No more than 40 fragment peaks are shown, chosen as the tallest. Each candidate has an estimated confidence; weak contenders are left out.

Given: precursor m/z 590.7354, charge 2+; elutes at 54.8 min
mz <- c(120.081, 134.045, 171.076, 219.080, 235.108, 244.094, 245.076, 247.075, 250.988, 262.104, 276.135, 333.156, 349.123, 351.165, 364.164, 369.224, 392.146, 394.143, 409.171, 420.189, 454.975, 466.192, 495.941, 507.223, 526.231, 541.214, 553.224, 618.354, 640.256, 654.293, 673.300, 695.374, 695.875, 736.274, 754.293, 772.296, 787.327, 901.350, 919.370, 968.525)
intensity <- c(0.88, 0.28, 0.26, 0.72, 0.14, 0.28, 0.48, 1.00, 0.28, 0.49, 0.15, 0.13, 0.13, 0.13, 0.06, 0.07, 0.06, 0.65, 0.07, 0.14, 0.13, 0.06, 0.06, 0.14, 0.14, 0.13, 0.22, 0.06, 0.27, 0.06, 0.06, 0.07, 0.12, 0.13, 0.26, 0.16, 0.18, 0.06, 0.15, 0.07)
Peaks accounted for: 120.081 F immonium, 134.045 y1, 219.080 a2, 235.108 internal FS, 244.094 y2-H2O, 245.076 y2-NH3, 247.075 b2, 262.104 y2, 276.135 internal FQ, 333.156 internal GFQ, 392.146 y3-NH3, 394.143 b3, 409.171 y3, 420.189 internal SGFQ, 466.192 y4, 541.214 b4, 553.224 y5, 640.256 y6, 754.293 b7-H2O, 772.296 b7, 787.327 y7, 901.350 b8-H2O, 919.370 b8
Hits:
#1 DMFFSSGFQD: 99%
Modified residues: none
Molecular formula: C53H69N11O18S
Error: +1.7 ppm
Backbone bonds with an ion: 8 of 9
From protein: Mitogen-activated protein kinase kinase kinase 6 (MAP3K6, O95382)
Protein's organism: Homo sapiens

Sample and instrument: The sample was obtained from Homo sapiens. Fragmentation method: HCD.